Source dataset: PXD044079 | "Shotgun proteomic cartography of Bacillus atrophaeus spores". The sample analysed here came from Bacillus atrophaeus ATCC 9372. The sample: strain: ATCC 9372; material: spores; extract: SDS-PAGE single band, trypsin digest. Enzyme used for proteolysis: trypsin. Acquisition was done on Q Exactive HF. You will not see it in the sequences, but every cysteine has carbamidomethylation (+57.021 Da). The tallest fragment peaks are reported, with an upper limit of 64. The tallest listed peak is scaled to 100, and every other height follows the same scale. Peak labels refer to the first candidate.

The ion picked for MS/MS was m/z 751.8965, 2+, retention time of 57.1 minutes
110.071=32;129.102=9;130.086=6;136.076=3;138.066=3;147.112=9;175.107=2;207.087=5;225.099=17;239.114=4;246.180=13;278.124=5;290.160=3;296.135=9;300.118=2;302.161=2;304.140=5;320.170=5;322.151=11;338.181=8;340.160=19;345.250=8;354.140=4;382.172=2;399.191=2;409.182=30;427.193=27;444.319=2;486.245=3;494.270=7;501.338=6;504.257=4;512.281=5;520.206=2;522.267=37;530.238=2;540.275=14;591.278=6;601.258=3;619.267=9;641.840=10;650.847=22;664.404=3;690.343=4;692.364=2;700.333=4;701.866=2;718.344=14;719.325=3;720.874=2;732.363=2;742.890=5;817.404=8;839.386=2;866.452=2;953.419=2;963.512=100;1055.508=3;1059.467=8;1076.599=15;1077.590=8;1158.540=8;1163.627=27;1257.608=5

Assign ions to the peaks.
y1 (147.112) | y2 (246.180) | y3 (345.250) | y4 (444.319) | y5 (501.338) | y6 (664.404) | y8 (866.452) | y9 (963.512) | y10 (1076.599) | y11 (1163.627) | y12++ (650.847) | b3 (340.160) | b4 (427.193) | b5 (540.275) | b8 (839.386) | b10 (1059.467) | b10++ (530.238) | b11 (1158.540) | b12 (1257.608) | y1-H2O (129.102) | y1-NH3 (130.086) | y12-H2O++ (641.840) | y13-H2O++ (692.364) | b3-H2O (322.151) | b4-H2O (409.182) | b5-H2O (522.267) | a2 (175.107) | a5 (512.281) | precursor-H2O++ (742.890) | internal HS-H2O (207.087) | internal HS (225.099) | internal TH (239.114) | internal PDS (300.118) | internal HSI-H2O (320.170) | internal HSI (338.181) | internal PDSYG (520.206) | internal PDSYGV (619.267) | imm(H) (110.071) | imm(Y) (136.076)

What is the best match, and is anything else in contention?
TTHSIPDSYGVVVK
ID confidence: 99%

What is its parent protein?
Ribonuclease J (rnj, A0ABM5LVU7), residues 140 to 153.

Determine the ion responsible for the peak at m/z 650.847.
Ion y12++ is the peak at m/z 650.847: the last 12 residues (HSIPDSYGVVVK), charge 2+.

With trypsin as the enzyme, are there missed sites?
Count: 0.